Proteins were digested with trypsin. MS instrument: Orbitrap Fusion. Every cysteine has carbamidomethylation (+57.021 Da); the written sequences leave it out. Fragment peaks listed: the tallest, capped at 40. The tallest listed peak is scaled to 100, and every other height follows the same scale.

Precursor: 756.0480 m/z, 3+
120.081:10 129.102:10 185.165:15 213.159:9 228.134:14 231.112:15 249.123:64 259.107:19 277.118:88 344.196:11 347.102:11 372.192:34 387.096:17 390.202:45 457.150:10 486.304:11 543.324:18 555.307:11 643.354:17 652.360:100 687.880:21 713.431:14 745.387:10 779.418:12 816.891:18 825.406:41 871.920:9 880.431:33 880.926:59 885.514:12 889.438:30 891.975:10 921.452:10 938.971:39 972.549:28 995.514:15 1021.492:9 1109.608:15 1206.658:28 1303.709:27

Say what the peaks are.
486.304: y4
543.324: y5 +G
713.431: y7 +GL
885.514: y9 +AT
972.549: y10 +S
1109.608: y11 +H
555.307: y11 2+
1206.658: y12 +P
1303.709: y13 +P
652.360: y13 2+
687.880: y14 2+ +A
745.387: y15 2+ +D
825.406: y16 2+ +C
889.438: y17 2+ +Q
938.971: y18 2+ +V
995.514: y19 2+ +L
277.118: b2 +EF
390.202: b3 +L
129.102: y1-H2O
643.354: y13-H2O 2+
816.891: y16-NH3 2+
880.431: y17-H2O 2+
880.926: y17-NH3 2+
259.107: b2-H2O
372.192: b3-H2O
249.123: a2
185.165: internal LV-CO
213.159: internal LV
228.134: internal VQ
347.102: internal CDA
120.081: F immonium

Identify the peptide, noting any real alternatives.
EFLVQCDAPPHSATGLGPNKK (prob. 0.99)

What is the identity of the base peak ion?
Assignment for m/z 652.360: y13 2+, i.e. the last 13 residues (PPHSATGLGPNKK), charge 2+.